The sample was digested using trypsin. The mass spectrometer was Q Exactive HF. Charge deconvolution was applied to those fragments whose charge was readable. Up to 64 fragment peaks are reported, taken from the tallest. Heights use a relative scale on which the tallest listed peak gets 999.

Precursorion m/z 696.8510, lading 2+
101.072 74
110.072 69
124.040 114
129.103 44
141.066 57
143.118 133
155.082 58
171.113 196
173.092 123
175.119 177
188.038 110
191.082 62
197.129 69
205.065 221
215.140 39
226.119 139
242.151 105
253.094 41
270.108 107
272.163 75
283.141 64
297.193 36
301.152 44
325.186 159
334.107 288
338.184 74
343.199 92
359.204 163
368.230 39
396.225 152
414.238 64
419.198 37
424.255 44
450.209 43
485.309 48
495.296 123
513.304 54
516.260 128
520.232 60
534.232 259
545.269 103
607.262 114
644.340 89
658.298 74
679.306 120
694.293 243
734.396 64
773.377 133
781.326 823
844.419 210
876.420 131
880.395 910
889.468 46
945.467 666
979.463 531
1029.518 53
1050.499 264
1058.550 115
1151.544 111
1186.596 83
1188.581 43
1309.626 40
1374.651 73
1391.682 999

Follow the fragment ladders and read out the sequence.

From precursor m/z 696.8510 and charge 2+, the neutral mass comes to 1391.687 Da.

y series (read from the C-terminus; start 19.018, water plus a proton):
y1 175.119: +156.101 = R
y ion 520.232: +345.113 = a stretch that the mass alone does not identify
y ion 607.262: +87.030 = S
y ion 694.293: +87.031 = S
y ion 781.326: +87.033 = S
y ion 880.395: +99.069 = V
y ion 979.463: +99.068 = V
y ion 1050.499: +71.036 = A
y ion 1151.544: +101.045 = T
Beyond the last y ion, up to the whole peptide (MH+): 241.15 = tentatively L/I + Q, order unknown

The b-ion series, read from the N-terminus, with a start of 1.007 (one proton):
b2 171.113: +170.106 = tentatively A + V, or G + L/I, order unknown
b3 242.151: +71.038 = A
b4 343.199: +101.048 = T
b5 414.238: +71.039 = A
b6 513.304: +99.066 = V
b ion 1058.550: +545.246 = a stretch that the mass alone does not identify
Remaining mass between the last b ion and MH+ - H2O: 316.13 = tentatively C(+57.02) + R, order unknown

Given the precursor mass, the b ion at 1058.550 and the y ion at 520.232 break bonds that are 185.08 apart: tentatively A + N, or G + Q, order unknown
Given the precursor mass, the b ion at 1058.550 and the y ion at 175.119 break bonds that are 160.03 apart: C(+57.02)

The steps fix [170.106]ATAVVSSS[185.08]C[Carbamidomethyl]R, where a mass stands for residues that they leave open.

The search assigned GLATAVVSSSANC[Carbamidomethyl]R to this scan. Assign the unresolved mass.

- GL: calculated 170.106, observed 170.106
- AN: calculated 185.080, observed 185.08
Its calculated mass is 1391.683 Da, and the precursor gives 1391.687.

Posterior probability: 0.99
Assignments:
880.395 → y8
781.326 → y7
979.463 → y9
1050.499 → y10
694.293 → y6
171.113 → b2
175.119 → y1
325.186 → b4-H2O
396.225 → b5-H2O
143.118 → a2
173.092 → internal-AT
495.296 → b6-H2O
1058.550 → b12
607.262 → y5
1151.544 → y11
242.151 → b3
343.199 → b4
272.163 → internal-TAV
414.238 → b5
520.232 → y4
155.082 → internal-AT-H2O
513.304 → b6
485.309 → a6